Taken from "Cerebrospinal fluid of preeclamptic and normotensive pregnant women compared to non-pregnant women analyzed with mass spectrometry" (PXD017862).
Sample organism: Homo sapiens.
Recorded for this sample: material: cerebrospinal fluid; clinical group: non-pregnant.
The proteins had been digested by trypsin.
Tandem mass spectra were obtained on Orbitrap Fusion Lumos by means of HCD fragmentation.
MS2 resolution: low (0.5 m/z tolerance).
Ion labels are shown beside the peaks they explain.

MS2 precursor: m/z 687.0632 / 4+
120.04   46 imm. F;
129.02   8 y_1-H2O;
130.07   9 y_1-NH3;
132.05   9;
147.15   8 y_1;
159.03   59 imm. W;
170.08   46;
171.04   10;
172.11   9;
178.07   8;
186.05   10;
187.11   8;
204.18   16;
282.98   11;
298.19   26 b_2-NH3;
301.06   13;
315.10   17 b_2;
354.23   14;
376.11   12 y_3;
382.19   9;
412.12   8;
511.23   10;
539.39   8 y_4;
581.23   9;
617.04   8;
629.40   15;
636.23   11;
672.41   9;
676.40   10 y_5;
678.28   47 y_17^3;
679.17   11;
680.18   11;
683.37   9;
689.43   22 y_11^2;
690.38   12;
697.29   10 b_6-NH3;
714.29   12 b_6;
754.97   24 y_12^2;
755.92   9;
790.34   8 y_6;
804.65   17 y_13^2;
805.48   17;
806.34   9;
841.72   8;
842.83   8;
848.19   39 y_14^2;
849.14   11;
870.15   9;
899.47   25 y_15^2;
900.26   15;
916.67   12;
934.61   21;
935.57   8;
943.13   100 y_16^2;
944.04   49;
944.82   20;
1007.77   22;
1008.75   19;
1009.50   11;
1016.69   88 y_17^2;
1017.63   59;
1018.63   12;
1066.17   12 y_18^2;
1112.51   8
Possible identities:
1. WQEGNVFSCSVMHEALHNHYTQK [0.99]
Modified residues: none | Precursor error: +0.5 ppm | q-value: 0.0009 | Species: Homo sapiens | Measured neutral mass: 2744.224 Da